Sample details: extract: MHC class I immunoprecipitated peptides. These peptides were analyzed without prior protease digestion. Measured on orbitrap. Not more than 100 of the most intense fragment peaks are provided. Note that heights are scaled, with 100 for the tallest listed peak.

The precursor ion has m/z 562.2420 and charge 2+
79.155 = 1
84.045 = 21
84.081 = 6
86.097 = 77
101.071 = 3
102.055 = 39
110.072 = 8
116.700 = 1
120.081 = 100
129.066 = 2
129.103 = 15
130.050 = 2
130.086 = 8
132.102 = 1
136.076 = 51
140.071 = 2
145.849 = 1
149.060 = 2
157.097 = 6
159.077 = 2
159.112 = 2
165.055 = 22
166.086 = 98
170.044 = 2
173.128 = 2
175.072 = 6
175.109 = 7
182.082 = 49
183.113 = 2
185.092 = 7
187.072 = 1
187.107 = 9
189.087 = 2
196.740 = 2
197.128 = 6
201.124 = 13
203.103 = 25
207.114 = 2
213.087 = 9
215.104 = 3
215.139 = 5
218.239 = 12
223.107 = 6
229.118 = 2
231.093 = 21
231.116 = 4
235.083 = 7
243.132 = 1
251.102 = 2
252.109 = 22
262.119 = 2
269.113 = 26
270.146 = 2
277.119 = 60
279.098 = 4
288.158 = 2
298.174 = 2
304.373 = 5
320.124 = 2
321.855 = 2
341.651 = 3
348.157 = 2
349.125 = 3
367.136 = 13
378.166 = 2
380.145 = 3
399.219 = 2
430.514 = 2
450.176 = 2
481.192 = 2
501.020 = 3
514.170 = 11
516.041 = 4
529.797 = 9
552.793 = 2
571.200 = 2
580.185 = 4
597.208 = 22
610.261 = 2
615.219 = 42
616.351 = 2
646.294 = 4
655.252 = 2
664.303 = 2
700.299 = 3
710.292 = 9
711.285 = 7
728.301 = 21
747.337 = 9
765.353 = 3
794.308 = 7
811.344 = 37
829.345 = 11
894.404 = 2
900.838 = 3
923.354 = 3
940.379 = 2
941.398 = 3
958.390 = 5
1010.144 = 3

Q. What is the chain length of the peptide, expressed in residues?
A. The peptide is 9 residues long.

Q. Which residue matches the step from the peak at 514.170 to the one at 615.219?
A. It works out to 101.049, which fits threonine (T) (residue mass 101.048).

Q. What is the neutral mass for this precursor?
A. Computed: 1122.469 Da. Method: (m/z − 1.00728) × 2.

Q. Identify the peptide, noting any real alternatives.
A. NHDM[Oxidation]TLTEF (0.99)

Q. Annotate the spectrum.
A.
120.08,imm(F)
166.09,y1+
86.10,imm(L/I)
277.12,y2-H2O+
615.22,b5+
102.06,imm(E)
811.34,b7-H2O+
252.11,b2+
597.21,b5-H2O+
84.05,imm(E-H2O)
728.30,b6+
367.14,b3+
514.17,b4+
829.35,b7+
710.29,b6-H2O+
110.07,imm(H)
711.29,b6-NH3+
235.08,b2-NH3+
197.13,int TL-H2O
215.14,int TL
958.39,b8+
349.13,b3-H2O+
765.35,b7-CH4SO+
940.38,b8-H2O+
450.18,b4-CH4SO+
664.30,b6-CH4SO+
378.17,y3-H2O+

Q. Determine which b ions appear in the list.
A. b2, b3, b4, b5, b6, b7 and b8.